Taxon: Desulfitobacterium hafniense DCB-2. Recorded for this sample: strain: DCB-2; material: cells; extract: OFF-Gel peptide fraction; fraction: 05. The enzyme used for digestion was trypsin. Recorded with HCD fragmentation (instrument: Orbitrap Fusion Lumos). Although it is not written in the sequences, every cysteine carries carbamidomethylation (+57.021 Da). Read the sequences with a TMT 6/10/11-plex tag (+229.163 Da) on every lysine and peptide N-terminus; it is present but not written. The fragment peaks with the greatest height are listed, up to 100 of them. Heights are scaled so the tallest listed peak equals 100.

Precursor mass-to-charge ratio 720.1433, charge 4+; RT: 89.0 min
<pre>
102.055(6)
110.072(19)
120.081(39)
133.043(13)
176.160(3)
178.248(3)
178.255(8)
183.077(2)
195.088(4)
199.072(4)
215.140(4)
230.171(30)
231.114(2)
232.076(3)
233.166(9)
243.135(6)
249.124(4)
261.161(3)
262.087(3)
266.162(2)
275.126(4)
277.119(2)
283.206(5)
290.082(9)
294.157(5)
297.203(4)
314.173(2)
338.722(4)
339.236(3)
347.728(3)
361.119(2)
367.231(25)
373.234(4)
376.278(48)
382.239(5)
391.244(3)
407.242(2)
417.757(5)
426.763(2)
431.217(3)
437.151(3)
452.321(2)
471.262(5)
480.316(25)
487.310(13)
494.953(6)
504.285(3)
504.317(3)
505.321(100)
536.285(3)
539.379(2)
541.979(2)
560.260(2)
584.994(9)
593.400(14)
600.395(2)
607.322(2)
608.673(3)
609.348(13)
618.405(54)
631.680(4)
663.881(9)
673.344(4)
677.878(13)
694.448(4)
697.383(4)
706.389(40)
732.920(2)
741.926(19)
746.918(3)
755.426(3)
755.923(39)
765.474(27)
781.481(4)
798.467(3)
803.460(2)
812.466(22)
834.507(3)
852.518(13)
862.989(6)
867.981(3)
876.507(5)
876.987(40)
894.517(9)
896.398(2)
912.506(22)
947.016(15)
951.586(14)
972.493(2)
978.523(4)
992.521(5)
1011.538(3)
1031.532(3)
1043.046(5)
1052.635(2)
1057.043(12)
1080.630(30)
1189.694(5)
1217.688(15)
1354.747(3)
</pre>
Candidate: HIITSAVEHHGVLEACEFLEK (99%)
Modifications: only the fixed ones
Theoretical neutral mass: 2876.5260 Da
Explained intensity: 86%
Backbone bonds with an ion: 20 of 20
Organism: Desulfitobacterium hafniense
Peak annotations: E immonium = 102.055, H immonium = 110.072, F immonium = 120.081, C(cam) immonium = 133.043, HG internal = 195.088, IT internal = 215.140, cleaved tag = 230.171, AC internal = 232.076, FL-CO internal = 233.166, LE internal = 243.135, EF-CO internal = 249.124, FL internal = 261.161, CE-CO internal = 262.087, HH internal = 275.126, EF internal = 277.119, CE internal = 290.082, HGV internal = 294.157, b3^2 = 297.203, LEA internal = 314.173, b4-H2O^2 = 338.722, a1 = 339.236, b4^2 = 347.728, EAC internal = 361.119, b1 = 367.231, y1 = 376.278, b5-H2O^2 = 382.239, b5^2 = 391.244, HGVL internal = 407.242, b6-H2O^2 = 417.757, b6^2 = 426.763, HHGV internal = 431.217, CEF internal = 437.151, a2 = 452.321, b11^3 = 471.262, b2 = 480.316, y2-H2O = 487.310, b12^3 = 504.285, y2 = 505.321, b13^3 = 541.979, b14^3 = 584.994, b3 = 593.400, y3-H2O = 600.395, b15^3 = 608.673, b9^2 = 609.348, y3 = 618.405, b10^2 = 677.878, b4 = 694.448, b11-H2O^2 = 697.383, b11^2 = 706.389, b12-H2O^2 = 746.918, b12^2 = 755.923, y4 = 765.474, b5 = 781.481, b13-H2O^2 = 803.460, b13^2 = 812.466, b6-H2O = 834.507, b6 = 852.518, b14-H2O^2 = 867.981, y5-H2O = 876.507, b14^2 = 876.987, y5 = 894.517, b15^2 = 912.506, b7 = 951.586, b16^2 = 992.521, a8 = 1052.635, b17^2 = 1057.043, b8 = 1080.630, a9 = 1189.694, b9 = 1217.688, b10 = 1354.747